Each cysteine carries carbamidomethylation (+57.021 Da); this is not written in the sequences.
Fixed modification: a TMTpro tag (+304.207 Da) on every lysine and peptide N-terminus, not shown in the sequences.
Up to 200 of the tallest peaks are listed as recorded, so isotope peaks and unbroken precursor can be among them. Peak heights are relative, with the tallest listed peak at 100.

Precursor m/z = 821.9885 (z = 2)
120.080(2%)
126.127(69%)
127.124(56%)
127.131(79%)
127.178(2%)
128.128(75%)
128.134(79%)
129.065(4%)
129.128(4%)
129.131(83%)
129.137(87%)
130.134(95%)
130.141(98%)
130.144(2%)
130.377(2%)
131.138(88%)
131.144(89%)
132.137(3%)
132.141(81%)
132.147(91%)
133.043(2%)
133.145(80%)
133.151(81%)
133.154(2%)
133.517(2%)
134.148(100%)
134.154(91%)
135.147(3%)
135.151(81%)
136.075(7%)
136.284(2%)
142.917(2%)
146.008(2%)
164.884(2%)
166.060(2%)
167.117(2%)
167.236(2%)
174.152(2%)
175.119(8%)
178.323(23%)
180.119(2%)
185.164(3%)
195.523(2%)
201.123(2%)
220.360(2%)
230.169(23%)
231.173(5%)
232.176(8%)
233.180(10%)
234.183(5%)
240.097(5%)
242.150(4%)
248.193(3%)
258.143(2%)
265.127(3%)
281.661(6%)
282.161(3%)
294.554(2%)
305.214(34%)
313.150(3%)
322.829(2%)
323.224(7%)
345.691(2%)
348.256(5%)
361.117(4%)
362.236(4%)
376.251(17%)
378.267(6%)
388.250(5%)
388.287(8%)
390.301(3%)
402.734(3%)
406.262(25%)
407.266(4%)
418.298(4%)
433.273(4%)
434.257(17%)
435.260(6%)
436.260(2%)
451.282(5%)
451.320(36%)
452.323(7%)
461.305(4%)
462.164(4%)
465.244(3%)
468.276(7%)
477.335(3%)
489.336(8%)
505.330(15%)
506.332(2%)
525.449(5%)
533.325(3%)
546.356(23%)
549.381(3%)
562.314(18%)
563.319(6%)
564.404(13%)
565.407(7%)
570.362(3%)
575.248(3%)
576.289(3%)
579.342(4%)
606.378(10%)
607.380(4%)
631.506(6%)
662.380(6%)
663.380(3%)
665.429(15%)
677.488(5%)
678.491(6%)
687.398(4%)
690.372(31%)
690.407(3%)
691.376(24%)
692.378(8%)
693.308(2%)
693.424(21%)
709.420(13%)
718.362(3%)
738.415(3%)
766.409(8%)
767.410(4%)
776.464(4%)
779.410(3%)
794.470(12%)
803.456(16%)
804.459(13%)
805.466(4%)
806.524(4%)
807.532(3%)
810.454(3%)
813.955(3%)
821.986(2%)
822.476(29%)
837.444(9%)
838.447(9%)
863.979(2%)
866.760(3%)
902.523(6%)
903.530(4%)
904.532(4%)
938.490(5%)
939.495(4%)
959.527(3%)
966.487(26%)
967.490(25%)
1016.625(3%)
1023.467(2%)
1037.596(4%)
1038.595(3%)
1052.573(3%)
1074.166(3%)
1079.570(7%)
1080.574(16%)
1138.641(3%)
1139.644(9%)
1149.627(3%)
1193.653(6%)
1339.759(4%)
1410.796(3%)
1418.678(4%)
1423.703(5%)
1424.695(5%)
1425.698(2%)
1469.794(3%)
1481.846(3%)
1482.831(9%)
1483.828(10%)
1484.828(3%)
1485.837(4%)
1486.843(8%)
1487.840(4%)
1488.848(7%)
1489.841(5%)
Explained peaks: 451.320 y1, 564.404 y2, 677.488 y3, 806.524 y4, 1037.596 y6, 1138.641 y7, 406.262 b1, 505.330 b2, 606.378 b3, 766.409 b4, 837.444 b5, 966.487 b6, 1079.570 b7, 378.267 a1, 477.335 a2, 738.415 a4, 938.490 a6, 821.986 parent 2+, 361.117 internal-CAE, 462.164 internal-TCAE, 133.043 imm(C(cam)), 305.214 intact tag, 126.127 reporter, 127.124 reporter, 127.131 reporter, 128.128 reporter, 128.134 reporter, 129.128 reporter, 129.131 reporter, 129.137 reporter, 130.134 reporter, 130.141 reporter, 130.144 reporter, 131.138 reporter, 131.144 reporter, 132.137 reporter, 132.141 reporter, 132.147 reporter, 133.145 reporter, 133.151 reporter, 133.154 reporter, 134.148 reporter, 134.154 reporter, 135.147 reporter, 135.151 reporter, 407.266 b1 iso1, 452.323 y1 iso1, 506.332 b2 iso1, 565.407 y2 iso1, 607.380 b3 iso1, 767.410 b4 iso1, 807.532 y4 iso1, 838.447 b5 iso1, 939.495 a6 iso1, 967.490 b6 iso1, 1038.595 y6 iso1
Sequence: TVTCAEILK [99%]
Modifications: only the fixed ones
Molecular formula: C60[13C]14H129N13[15N]4O21S
Precursor error: +0.2 ppm
Bonds covered: 8 of 8
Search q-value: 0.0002
Protein: Ribonuclease P protein subunit p25 (RPP25, Q9BUL9)
Residues: 77-85
Taxon: Homo sapiens
Precursor neutral mass: 1641.962 Da

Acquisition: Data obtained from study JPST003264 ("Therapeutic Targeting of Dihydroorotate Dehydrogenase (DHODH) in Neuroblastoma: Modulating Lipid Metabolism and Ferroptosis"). Derived from Homo sapiens. Conditions of this sample: strain: SK-N-BE(2)C; material: cells; medium: DMEM with 10% fetal bovine serum; mixed conditions: Regorafenib vs DMSO vehicle, DHODH shRNA knockdown vs LacZ control; fraction: fraction 7. The digestion used trypsin. Mass spectrometer Orbitrap Fusion Lumos, fragmentation HCD.